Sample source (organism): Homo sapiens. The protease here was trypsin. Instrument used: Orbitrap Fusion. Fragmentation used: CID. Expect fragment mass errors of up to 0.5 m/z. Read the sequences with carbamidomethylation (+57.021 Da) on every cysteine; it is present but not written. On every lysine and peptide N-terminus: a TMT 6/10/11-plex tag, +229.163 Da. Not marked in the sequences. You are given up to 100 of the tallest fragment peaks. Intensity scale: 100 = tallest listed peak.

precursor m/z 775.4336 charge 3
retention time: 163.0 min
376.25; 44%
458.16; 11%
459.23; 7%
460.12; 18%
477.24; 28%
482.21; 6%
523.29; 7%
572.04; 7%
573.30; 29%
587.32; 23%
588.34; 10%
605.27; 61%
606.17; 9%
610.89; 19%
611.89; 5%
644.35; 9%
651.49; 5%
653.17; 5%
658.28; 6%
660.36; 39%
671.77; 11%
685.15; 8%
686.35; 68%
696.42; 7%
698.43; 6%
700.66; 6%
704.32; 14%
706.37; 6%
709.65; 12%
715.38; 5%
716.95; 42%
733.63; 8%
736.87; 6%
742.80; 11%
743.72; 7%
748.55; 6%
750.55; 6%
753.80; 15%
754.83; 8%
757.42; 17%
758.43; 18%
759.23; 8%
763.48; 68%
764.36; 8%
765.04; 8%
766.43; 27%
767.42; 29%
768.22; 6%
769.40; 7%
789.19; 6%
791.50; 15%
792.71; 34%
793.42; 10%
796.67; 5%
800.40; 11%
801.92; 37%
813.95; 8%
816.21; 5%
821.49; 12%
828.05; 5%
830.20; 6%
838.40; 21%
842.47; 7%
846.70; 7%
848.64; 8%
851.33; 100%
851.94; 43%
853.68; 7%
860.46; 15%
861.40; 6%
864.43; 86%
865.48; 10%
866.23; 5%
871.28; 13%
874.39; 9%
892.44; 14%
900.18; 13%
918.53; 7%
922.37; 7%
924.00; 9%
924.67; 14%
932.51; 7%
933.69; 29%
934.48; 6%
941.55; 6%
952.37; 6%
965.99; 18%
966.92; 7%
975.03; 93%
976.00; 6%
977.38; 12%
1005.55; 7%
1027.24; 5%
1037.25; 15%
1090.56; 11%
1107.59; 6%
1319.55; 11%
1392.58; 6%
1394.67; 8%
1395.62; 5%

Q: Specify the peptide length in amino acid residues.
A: Peptide length = 17 residues.

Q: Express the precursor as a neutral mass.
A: 2323.279 Da, found by subtracting 1.00728 from the m/z and multiplying the difference by 3.

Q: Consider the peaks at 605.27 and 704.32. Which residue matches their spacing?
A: Measured gap 99.05 versus residue mass 99.07: a match to valine (V).

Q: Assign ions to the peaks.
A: {"376.25": "y1 +K", "477.24": "y2 +T", "605.27": "y3 +Q", "704.32": "y4 +V", "791.50": "y5 +S", "892.44": "y6 +T", "1005.55": "y7 +L", "706.37": "b4", "821.49": "b5 +D", "918.53": "b6 +P", "610.89": "b9^2 +MNG", "1319.55": "b10 +V", "660.36": "b10^2", "716.95": "b11^2 +L", "767.42": "b12^2 +T", "860.46": "b14^2 +SV", "924.67": "b15^2 +Q", "975.03": "b16^2 +T", "587.32": "y3-18", "874.39": "y6-18", "758.43": "b12-18^2", "801.92": "b13-18^2", "851.33": "b14-18^2", "965.99": "b16-18^2", "793.42": "a5", "588.34": "y3-18 iso1", "606.17": "y3 iso1"}

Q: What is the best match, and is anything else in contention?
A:
1) VTLYDPMNGVLTSVQTK - confident

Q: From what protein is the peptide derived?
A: Isoform 4 of E3 ubiquitin-protein ligase NEDD4 (NEDD4, P46934-4), residues 46 to 62.

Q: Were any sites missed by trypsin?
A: No missed sites.

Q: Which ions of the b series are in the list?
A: b4, b5, b6, b9, b10, b11, b12, b14, b15 and b16.